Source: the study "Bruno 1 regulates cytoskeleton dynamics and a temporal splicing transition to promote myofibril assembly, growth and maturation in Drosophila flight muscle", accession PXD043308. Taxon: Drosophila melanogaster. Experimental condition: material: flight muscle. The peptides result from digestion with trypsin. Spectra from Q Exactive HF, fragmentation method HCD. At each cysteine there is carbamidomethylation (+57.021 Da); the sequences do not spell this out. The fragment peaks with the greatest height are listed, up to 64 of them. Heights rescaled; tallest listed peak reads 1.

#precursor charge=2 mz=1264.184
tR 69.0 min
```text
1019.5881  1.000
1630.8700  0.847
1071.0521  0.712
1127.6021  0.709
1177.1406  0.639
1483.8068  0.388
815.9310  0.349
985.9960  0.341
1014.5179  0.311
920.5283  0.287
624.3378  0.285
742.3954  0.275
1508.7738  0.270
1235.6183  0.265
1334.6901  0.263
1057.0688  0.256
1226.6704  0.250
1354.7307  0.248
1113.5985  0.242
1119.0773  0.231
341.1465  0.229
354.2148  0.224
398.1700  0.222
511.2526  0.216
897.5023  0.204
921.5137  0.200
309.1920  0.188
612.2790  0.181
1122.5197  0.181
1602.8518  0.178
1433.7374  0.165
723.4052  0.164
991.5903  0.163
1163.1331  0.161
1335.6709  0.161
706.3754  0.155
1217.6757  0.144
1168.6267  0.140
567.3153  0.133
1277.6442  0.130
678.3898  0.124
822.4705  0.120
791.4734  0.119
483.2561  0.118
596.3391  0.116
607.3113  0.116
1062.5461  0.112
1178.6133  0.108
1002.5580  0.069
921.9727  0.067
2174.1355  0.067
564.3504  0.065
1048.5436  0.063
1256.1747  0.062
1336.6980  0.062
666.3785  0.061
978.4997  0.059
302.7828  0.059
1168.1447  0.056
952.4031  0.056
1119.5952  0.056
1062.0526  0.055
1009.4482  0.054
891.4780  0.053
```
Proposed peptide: KGPAPLNLEVPTHEFPNEGLLVVG (prob. 99%)
Molecular formula: C116H183N29O34
Calculated mass: 2526.3482 Da
Intensity explained: 74%
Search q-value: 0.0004
Source protein: Cytochrome b-c1 complex subunit Rieske, mitochondrial (RFeSP, Q9VQ29)
Measured neutral mass: 2526.353 Da
Residues whose order the peaks leave open: K1-A4, P5-L6, P16-E18
Fragment ions: b_10 (1019.59), b_15 (1630.87), b_20^2+ (1071.05), b_21^2+ (1127.60), b_22^2+ (1177.14), b_14 (1483.81), b_15^2+ (815.93), b_18^2+ (986.00), b_19^2+ (1014.52), b_9 (920.53), PNEGLL internal (624.34), b_14^2+ (742.40), y_14 (1508.77), b_23^2+ (1226.67), b_13 (1354.73), b_21-NH3^2+ (1119.08), PNE internal (341.15), b_4 (354.21), PNEG internal (398.17), PNEGL internal (511.25), y_9 (897.50), PTHEF internal (612.28), a_10 (991.59), y_22-NH3^2+ (1163.13), y_13^2+ (706.38), b_12 (1217.68), b_22-NH3^2+ (1168.63), PLNLE internal (567.32), b_7 (678.39), b_8 (791.47), b_20-NH3^2+ (1062.55), b_10-NH3 (1002.56), y_20 (2174.14), b_6 (564.35), PLNLEV internal (666.38), b_22-H2O^2+ (1168.14), b_20-H2O^2+ (1062.05)